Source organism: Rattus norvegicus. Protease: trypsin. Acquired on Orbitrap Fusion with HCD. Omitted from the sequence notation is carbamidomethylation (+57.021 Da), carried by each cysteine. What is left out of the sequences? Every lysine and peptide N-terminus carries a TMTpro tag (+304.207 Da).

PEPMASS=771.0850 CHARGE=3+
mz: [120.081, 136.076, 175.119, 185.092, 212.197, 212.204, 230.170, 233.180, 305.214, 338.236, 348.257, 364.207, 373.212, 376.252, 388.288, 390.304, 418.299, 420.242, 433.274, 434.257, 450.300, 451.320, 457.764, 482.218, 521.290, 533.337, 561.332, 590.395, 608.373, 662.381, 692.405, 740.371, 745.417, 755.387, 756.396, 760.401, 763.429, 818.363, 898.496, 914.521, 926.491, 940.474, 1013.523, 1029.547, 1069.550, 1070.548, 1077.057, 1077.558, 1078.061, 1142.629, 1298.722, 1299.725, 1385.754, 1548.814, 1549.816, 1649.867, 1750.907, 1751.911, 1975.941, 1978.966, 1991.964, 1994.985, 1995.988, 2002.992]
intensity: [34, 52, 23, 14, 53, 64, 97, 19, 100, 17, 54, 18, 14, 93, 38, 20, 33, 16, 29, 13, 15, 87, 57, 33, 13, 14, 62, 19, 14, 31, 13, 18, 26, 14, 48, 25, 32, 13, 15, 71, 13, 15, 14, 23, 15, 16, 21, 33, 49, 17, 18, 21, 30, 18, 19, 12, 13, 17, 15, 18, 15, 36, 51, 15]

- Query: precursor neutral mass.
  With 1.00728 as the proton mass, (m/z − 1.00728) × 3 = 2310.233 Da.

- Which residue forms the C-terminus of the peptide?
  Lysine [K].

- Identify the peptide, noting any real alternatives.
  AGQTTYSGVIDCFRK
Probability correct: 99%

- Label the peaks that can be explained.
  451.32 -> y1, 914.52 -> y4, 457.76 -> y4++, 1029.55 -> y5, 1142.63 -> y6, 1298.72 -> y8, 1385.75 -> y9, 1548.81 -> y10, 1649.87 -> y11, 1750.91 -> y12, 376.25 -> b1, 433.27 -> b2, 561.33 -> b3, 662.38 -> b4, 763.43 -> b5, 926.49 -> b6, 1013.52 -> b7, 1070.55 -> b8, 590.40 -> y2-NH3, 745.42 -> b5-H2O, 348.26 -> a1, 533.34 -> a3, 898.50 -> a6, 120.08 -> Imm-F, 136.08 -> Imm-Y, 305.21 -> whole tag, 1299.73 -> y8 isotope, 1549.82 -> y10 isotope, 1751.91 -> y12 isotope

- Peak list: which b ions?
  b1, b2, b3, b4, b5, b6, b7 and b8.

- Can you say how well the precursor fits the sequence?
  Computed m/z 771.0835, giving +1.9 ppm error.

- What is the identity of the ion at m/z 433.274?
  m/z 433.274 is due to b2, that is, the first 2 residues (AG), charge 1+.

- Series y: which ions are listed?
  y1, y4, y5, y6, y8, y9, y10, y11 and y12.